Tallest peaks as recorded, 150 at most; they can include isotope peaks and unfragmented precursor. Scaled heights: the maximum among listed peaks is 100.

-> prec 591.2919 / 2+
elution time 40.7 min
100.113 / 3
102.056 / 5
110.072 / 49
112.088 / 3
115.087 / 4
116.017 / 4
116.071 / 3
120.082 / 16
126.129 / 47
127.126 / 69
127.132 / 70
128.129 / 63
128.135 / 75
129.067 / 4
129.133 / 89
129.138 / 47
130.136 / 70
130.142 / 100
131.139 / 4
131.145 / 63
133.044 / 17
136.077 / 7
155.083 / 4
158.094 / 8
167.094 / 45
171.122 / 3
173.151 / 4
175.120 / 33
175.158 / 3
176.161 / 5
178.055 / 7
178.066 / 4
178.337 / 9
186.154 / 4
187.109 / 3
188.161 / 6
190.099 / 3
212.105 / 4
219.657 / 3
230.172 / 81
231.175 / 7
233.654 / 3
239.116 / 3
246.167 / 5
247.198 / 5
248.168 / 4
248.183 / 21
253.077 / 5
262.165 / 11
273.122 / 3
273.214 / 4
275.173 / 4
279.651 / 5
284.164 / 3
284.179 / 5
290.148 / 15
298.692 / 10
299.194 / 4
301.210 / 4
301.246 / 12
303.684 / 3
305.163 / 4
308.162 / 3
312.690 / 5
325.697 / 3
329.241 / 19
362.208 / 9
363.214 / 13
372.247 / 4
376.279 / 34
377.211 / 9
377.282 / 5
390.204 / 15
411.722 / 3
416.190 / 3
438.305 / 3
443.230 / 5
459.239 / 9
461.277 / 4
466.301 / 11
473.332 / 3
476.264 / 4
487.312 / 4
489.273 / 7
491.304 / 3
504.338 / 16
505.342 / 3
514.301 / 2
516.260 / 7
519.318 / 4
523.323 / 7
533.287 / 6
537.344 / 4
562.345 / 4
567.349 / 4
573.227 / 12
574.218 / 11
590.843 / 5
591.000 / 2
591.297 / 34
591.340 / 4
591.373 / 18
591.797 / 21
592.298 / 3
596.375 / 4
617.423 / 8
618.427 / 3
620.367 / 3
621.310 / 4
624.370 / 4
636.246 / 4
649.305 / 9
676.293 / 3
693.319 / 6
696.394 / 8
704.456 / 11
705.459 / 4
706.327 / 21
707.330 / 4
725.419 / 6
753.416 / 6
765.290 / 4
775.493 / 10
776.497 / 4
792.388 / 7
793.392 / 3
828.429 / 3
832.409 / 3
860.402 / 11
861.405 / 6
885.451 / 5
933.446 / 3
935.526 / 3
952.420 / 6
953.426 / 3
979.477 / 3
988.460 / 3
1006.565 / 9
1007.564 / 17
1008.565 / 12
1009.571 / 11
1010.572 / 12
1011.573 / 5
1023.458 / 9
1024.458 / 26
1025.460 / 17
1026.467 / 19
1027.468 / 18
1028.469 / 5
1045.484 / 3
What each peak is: 175.120: y_1+; 476.264: y_4+; 533.287: y_5+; 693.319: y_6+; 792.388: y_7+; 390.204: b_1+; 489.273: b_2+; 649.305: b_3+; 706.327: b_4+; 860.402: b_6+; 158.094: y_1-NH3+; 305.163: y_2-NH3+; 459.239: y_4-NH3+; 516.260: y_5-NH3+; 676.293: y_6-NH3+; 362.208: a_1+; 461.277: a_2+; 621.310: a_3+; 832.409: a_6+; 591.297: prec++; 112.088: immonium R-NH3; 120.082: immonium F; 133.044: immonium C(cam); 230.172: intact tag; 126.129: reporter; 127.126: reporter; 127.132: reporter; 128.129: reporter; 128.135: reporter; 129.133: reporter; 129.138: reporter; 130.136: reporter; 130.142: reporter; 131.139: reporter; 131.145: reporter; 231.175: intact tag iso1; 591.797: prec++ iso1; 592.298: prec++ iso2; 707.330: b_4+ iso1; 793.392: y_7+ iso1; 861.405: b_6+ iso1
Best match: (+229.16)-C(+57.02)VC(+57.02)GPGFR (99%)
Modifications: a TMT 6/10/11-plex tag on the N-terminus, carbamidomethylation on C1 and carbamidomethylation on C3 | Elemental formula: C47[13C]4H81N14[15N]O13S2 | Calculated monoisotopic mass: 1180.5684 Da | Mass error: +0.7 ppm | Explained intensity: 57% | Bonds covered: 6 of 7 | Source protein: Latent-transforming growth factor beta-binding protein 4 (LTBP4, Q8N2S1) | Protein positions: 612-619 | Species: Homo sapiens | Observed mass: 1180.569 Da

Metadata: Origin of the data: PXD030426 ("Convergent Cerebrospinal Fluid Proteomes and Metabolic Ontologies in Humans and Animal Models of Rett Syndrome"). Organisms in this study: Homo sapiens and Rattus norvegicus. Tissue lysed in 8 M urea Tris buffer with protease and phosphatase inhibitors, trypsin digested overnight, TMT labelled and pooled; analysed on Orbitrap Fusion Lumos. Digested with trypsin. The instrument was Orbitrap Fusion Lumos, and the fragmentation method was HCD.